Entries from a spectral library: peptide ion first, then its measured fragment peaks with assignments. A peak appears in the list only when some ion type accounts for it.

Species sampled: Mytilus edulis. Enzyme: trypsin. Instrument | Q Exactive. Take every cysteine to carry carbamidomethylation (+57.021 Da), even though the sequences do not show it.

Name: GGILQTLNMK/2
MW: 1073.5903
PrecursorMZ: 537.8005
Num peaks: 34
84.045 4 immonium Q-NH3
84.081 10 immonium K-NH3
86.096 100 immonium L/I
87.055 4 a2
101.071 3 immonium Q
104.053 4 immonium M
129.102 11 y1-H2O
130.086 4 y1-NH3
147.112 9 y1
187.143 3 int. TL-CO
197.128 2 int. TL-H2O
199.180 5 int. IL-CO
200.139 4 a3
212.103 2 int. QT-H2O
215.138 2 int. TL
227.175 2 int. IL
228.133 17 b3
230.112 1 int. QT
242.149 5 int. LQ
278.151 6 y2
311.171 1 int. TLN-H2O
313.222 2 a4
325.187 2 int. LQT-H2O
329.181 4 int. TLN
341.218 2 b4
343.197 2 int. LQT
375.169 2 y3-NH3
392.194 11 y3
505.279 5 y4
606.326 12 y5
716.374 5 y6-H2O
717.361 9 y6-NH3
734.382 10 y6
847.464 11 y7
Chance of being right: 0.99

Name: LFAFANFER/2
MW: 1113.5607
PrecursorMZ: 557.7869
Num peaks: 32
84.044 4 immonium E-H2O
86.097 62 immonium L/I
102.055 3 immonium E
112.087 3 immonium R-NH3
120.080 100 immonium F
158.092 3 y1-NH3
175.118 21 y1
186.087 3 int. AN
191.117 13 int. FA-CO
219.112 11 int. FA
233.164 60 a2
234.123 1 int. NF-CO
261.159 35 b2
262.118 1 int. NF
287.133 3 y2-NH3
290.149 3 int. AFA
304.161 1 y2
332.195 7 b3
333.154 3 int. FAN
366.179 1 int. FAF
404.191 2 int. AFAN
434.203 4 y3-NH3
451.226 4 y3
548.244 3 y4-NH3
565.272 12 y4
636.307 31 y5
766.350 3 y6-NH3
783.375 44 y6
837.383 3 y7-NH3
854.412 88 y7
984.458 1 y8-NH3
1001.471 14 y8
Chance of being right: 0.99